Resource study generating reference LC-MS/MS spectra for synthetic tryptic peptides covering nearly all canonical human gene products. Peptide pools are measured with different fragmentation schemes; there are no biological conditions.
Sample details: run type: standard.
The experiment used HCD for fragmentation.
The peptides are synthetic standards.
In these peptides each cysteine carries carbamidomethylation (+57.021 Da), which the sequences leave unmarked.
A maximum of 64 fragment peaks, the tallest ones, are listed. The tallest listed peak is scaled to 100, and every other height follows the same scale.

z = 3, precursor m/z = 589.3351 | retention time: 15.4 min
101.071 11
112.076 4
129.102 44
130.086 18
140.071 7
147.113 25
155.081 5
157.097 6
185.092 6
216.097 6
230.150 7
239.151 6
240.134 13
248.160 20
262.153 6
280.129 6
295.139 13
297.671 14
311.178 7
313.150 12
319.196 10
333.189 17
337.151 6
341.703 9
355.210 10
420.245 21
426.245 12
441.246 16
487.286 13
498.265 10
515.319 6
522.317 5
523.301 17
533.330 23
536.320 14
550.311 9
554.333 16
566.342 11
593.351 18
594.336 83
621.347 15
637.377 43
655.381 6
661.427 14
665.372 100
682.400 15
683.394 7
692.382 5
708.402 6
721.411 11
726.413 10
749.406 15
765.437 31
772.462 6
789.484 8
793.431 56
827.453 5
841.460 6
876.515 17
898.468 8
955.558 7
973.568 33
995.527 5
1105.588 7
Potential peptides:
- TPRPAAAQPSQKITATK, 99%
Modified residues: none | Chemical formula: C76H132N24O24 | Calculated mass: 1764.9846 Da | Share of listed intensity explained: 77% | Bonds covered: 13 of 16 | Observed mass: 1764.983 Da
Peak identities: 665.372 is b7; 594.336 is b6; 793.431 is b8; 129.102 is y1-H2O; 637.377 is a7; 973.568 is y9; 765.437 is a8; 147.113 is y1; 533.330 is y5; 420.245 is y4; 248.160 is y2; 130.086 is y1-NH3; 876.515 is y8; 523.301 is b5; 333.189 is b7 2+; 441.246 is int PSQK; 554.333 is int PSQKI; 661.427 is y6; 297.671 is b6 2+; 487.286 is y9 2+; 240.134 is int PAA; 295.139 is int QPS-H2O; 313.150 is int QPS; 101.071 is imm Q; 566.342 is a6; 319.196 is y3; 355.210 is b3; 789.484 is y7; 955.558 is y9-H2O; 230.150 is y2-H2O; 655.381 is int PSQKIT; 157.097 is int PS-CO; 185.092 is int PS; 515.319 is y5-H2O; 262.153 is b5 2+; 216.097 is int SQ; 772.462 is y7-NH3